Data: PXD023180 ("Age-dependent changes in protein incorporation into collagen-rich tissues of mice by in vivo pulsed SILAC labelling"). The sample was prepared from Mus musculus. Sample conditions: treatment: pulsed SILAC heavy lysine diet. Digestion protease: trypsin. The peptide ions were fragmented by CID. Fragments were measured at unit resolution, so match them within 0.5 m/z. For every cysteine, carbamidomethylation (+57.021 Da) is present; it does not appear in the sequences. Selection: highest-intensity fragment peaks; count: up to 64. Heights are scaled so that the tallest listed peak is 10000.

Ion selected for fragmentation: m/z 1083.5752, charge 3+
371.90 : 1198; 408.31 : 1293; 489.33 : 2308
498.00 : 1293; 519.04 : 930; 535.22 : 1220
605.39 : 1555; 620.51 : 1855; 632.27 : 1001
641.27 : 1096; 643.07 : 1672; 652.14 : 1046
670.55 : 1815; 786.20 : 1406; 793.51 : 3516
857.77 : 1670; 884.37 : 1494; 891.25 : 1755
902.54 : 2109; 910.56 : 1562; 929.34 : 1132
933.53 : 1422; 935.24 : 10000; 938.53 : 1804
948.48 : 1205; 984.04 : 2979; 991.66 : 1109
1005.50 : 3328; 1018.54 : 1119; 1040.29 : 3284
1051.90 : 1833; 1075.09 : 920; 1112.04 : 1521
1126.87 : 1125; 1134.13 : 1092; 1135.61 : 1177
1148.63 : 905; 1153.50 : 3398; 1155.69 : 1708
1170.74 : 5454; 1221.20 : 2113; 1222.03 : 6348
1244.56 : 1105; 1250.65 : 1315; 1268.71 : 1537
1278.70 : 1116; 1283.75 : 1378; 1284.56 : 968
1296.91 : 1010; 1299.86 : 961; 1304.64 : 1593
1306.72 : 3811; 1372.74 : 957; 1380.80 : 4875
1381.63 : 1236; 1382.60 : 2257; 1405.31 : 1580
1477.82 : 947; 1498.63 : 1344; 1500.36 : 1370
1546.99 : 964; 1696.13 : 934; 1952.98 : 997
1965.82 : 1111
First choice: EMYTLGITNFPIPGEPGFPLNAIYAK[Label:13C(6)]PASK[Label:13C(6)]
Assignment confidence: 90%
Mods: a heavy SILAC label on K26 and a heavy SILAC label on K30
Bonds covered: 9 of 29
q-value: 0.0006
From protein: Actin-related protein 2/3 complex subunit 3 (Arpc3, Q9JM76)
Species: Mus musculus
Neutral mass: 3247.704 Da
Stretches of unproven order: E1-L5, G6-I7, T8-F10, G14-E15, P16-F18, P19-K26, P27-K30
Assignments:
| m/z | ion |
|---|---|
| 408.31 | y4 |
| 643.07 | y12²⁺ |
| 793.51 | y15²⁺ |
| 935.24 | y18²⁺ |
| 991.66 | y19²⁺ |
| 1005.50 | b9-H2O |
| 1040.29 | y20²⁺ |
| 1153.50 | b10-NH3 |
| 1170.74 | y22²⁺ or b10 |
| 1221.20 | y23²⁺ |
| 1250.65 | b11-NH3 |
| 1268.71 | y24-H2O²⁺ |
| 1306.72 | y25²⁺ |
| 1380.80 | b12 |
| 1381.63 | b12 isotope |
| 1477.82 | b13 |